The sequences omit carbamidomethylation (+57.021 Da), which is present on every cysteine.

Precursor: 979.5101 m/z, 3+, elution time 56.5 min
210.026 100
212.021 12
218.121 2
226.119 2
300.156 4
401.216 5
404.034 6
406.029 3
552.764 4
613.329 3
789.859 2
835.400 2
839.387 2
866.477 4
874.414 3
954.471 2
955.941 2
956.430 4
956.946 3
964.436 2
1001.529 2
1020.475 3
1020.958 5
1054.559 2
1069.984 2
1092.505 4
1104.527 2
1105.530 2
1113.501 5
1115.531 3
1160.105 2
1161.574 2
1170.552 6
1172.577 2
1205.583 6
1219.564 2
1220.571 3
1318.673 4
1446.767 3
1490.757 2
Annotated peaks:
835.400 → y(7)
964.436 → y(8)
1092.505 → y(9)
1205.583 → y(10)
1318.673 → y(11)
1446.767 → y(12)
1160.105 → y(20)++
1490.757 → b(14)
866.477 → b(16)++
Best hit: FGLGDKPANKDYALKIIQETNESWAK
Certainty: 0.90
Next best: none found
Formula: C133H206N34O41 | Error: +0.2 ppm | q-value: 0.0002 | Order not shown by the fragments: F1-K6, P7-L14, T20-K26

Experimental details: Organism(s): Arabidopsis thaliana. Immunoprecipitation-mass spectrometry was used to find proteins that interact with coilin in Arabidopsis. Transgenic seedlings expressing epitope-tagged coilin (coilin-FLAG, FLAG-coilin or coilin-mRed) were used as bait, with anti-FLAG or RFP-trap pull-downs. For digestion, trypsin was used. The peptide ions were fragmented by HCD; the mass spectrometer was Q Exactive.